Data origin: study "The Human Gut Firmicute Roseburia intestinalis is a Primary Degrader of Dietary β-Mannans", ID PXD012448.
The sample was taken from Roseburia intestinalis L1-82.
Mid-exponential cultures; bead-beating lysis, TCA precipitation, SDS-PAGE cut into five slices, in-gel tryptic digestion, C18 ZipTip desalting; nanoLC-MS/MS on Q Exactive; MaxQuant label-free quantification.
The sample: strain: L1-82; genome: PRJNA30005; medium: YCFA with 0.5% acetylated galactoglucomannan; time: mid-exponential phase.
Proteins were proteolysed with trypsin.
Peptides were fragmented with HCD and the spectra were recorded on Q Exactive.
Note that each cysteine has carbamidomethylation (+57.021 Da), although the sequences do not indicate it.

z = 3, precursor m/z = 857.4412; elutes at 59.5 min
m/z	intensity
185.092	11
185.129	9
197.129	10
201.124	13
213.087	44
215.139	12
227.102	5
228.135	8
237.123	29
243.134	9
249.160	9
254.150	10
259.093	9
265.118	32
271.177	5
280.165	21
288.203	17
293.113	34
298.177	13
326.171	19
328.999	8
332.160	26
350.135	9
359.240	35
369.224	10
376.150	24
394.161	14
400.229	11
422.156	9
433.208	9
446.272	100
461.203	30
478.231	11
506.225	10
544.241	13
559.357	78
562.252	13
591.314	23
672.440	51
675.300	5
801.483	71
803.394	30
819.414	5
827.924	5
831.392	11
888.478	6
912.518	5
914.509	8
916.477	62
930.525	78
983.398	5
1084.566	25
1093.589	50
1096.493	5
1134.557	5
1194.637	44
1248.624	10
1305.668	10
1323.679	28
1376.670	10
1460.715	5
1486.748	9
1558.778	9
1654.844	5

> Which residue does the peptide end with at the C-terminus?
R (arginine).

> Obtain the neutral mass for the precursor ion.
2569.302 Da. Working: subtract the proton mass 1.00728 from the m/z, then multiply by 3.

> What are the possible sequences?
IKADYPDIPAYETYEELLSAIR
Estimated probability: 99%
Next best: none close

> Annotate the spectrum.
288.203 is y2+ | 359.240 is y3+ | 446.272 is y4+ | 559.357 is y5+ | 672.440 is y6+ | 801.483 is y7+ | 930.525 is y8+ | 1093.589 is y9+ | 1194.637 is y10+ | 1323.679 is y11+ | 1486.748 is y12+ | 1654.844 is y14+ | 827.924 is y14++ | 591.314 is b5+ | 803.394 is b7+ | 916.477 is b8+ | 1084.566 is b10+ | 1376.670 is b12+ | 271.177 is y2-NH3+ | 912.518 is y8-H2O+ | 1305.668 is y11-H2O+ | 819.414 is y14-NH3++ | 888.478 is a8+ | 185.092 is PD-CO internal | 185.129 is AI internal | 201.124 is LS internal | 213.087 is PD internal | 215.139 is EL-CO internal | 237.123 is TY-CO internal | 243.134 is EL internal | 259.093 is EE internal | 265.118 is TY internal | 293.113 is YE internal | 326.171 is PDI internal | 332.160 is PAY internal | 350.135 is ADY internal | 376.150 is DYP internal | 394.161 is YET internal | 422.156 is YEE internal | 461.203 is PAYE internal | 478.231 is KADY internal | 562.252 is PAYET internal

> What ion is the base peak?
You are looking at y4+ at m/z 446.272, which corresponds to the last 4 residues (SAIR), charge 1+.

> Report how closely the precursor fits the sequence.
The expected m/z is 857.4390, making the error +2.6 ppm.

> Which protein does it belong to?
phosphoserine phosphatase (thrH, C7GD59), residues 175 to 196.

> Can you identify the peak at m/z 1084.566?
mz=1084.566; ion=b10+; description=the first 10 residues (IKADYPDIPA), charge 1+